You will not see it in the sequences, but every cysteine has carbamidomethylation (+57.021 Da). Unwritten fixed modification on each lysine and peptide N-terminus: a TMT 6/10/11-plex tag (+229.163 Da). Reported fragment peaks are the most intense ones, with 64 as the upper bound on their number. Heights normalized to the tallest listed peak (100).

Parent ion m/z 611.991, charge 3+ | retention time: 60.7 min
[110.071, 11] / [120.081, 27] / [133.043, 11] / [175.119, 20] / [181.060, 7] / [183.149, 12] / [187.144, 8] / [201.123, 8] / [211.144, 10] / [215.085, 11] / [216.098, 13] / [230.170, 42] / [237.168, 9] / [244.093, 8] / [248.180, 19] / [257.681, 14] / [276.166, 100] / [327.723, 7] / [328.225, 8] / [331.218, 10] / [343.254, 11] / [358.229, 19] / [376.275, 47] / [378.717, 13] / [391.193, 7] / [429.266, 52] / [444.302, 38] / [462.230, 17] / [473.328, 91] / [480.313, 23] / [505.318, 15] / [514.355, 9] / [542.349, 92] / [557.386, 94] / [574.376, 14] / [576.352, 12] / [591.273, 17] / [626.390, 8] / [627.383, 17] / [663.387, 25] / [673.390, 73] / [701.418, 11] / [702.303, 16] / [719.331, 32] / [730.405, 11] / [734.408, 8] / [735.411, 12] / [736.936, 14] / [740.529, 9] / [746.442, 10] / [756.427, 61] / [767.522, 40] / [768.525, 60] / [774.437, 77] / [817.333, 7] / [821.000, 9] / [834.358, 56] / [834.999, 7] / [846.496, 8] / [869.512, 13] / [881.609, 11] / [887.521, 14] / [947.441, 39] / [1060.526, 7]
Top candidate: QAIMTILDQEADTR, probability 99%
Formula: C74[13C]4H133N20[15N]O27S
Theoretical neutral mass: 1832.9505 Da
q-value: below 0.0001
Source protein: Meprin A subunit alpha (Mep1a, P28825)
Residues: 506-519
Measured neutral mass: 1832.951 Da
Stretches of unproven order: none
Annotated peaks:
- y_2, 276.166
- b_3, 542.349
- b_5, 774.437
- b_4, 673.390
- b_5-H2O, 756.427
- y_7, 834.358
- b_2, 429.266
- whole tag, 230.170
- y_8, 947.441
- y_6, 719.331
- y_1, 175.119
- b_1, 358.229
- y_5, 591.273
- y_4, 462.230
- y_6-NH3, 702.303
- b_6, 887.521
- internal DQ-CO, 216.098
- b_6-H2O, 869.512
- a_5, 746.442
- a_3, 514.355
- internal TIL, 328.225
- internal DQ, 244.093
- y_7-NH3, 817.333
- y_9, 1060.526
- y_3, 391.193

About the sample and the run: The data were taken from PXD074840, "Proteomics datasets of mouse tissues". Origin (species): Mus musculus. Protease used: trypsin. Instrument = Orbitrap Exploris 240; fragmentation = HCD.